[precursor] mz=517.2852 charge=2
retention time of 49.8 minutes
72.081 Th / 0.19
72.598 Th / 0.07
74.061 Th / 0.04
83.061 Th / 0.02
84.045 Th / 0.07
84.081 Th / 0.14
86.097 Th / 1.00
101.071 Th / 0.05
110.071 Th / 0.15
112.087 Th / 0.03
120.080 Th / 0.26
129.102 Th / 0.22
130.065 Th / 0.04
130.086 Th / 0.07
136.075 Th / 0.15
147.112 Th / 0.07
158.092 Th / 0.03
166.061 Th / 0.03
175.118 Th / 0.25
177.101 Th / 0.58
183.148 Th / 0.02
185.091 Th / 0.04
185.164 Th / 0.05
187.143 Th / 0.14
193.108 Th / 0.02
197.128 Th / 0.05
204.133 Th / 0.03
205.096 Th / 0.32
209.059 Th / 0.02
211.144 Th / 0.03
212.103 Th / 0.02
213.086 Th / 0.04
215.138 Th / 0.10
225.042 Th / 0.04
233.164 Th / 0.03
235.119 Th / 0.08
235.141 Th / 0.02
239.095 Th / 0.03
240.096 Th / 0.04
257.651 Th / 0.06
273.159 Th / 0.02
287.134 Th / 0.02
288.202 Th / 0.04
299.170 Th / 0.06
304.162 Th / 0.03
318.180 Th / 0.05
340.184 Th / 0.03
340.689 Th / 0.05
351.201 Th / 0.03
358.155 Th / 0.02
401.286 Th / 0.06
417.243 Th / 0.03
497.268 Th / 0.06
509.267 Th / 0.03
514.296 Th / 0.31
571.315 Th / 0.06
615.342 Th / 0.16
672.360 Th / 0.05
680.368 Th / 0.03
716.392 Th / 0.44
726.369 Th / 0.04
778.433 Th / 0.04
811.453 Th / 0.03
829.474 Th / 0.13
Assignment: GFLTTPIER (confidence 99%)
Mods: none; Elemental formula: C47H76N12O14; Error: -4.4 ppm; Matched intensity: 67%; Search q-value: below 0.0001; Source protein: Multidrug efflux system protein (NITMOv2_0022, A0A0K2G680); Taxon: Nitrospira moscoviensis; Neutral mass: 1032.556 Da
Peak identities:
| m/z | ion |
|---|---|
| 175.118 | y1 |
| 304.162 | y2 |
| 417.243 | y3 |
| 514.296 | y4 |
| 257.651 | y4++ |
| 615.342 | y5 |
| 716.392 | y6 |
| 829.474 | y7 |
| 205.096 | b2 |
| 318.180 | b3 |
| 158.092 | y1-NH3 |
| 287.134 | y2-NH3 |
| 497.268 | y4-NH3 |
| 299.170 | y5-H2O++ |
| 177.101 | a2 |
| 183.148 | internal PI-CO |
| 187.143 | internal LT-CO |
| 197.128 | internal LT-H2O |
| 211.144 | internal PI |
| 215.138 | internal LT |
| 340.184 | internal PIE |
| 74.061 | imm T |
| 84.045 | imm E-H2O |
| 86.097 | imm L/I |
| 112.087 | imm R-NH3 |
| 120.080 | imm F |

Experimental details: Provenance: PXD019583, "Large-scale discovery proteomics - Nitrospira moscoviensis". The sample was obtained from Nitrospira moscoviensis. Conditions of this sample: run type: fraction series; strain: M-1; genome: NZ_CP011801.1; material: cells; medium: NOB mineral salts medium with nitrite; setting: membrane bioreactor, steady state; extract: soluble protein fraction, high pH reversed-phase fractionated; fraction: high pH fraction 8. Cleavage enzyme: trypsin. The measurements were made on Q Exactive.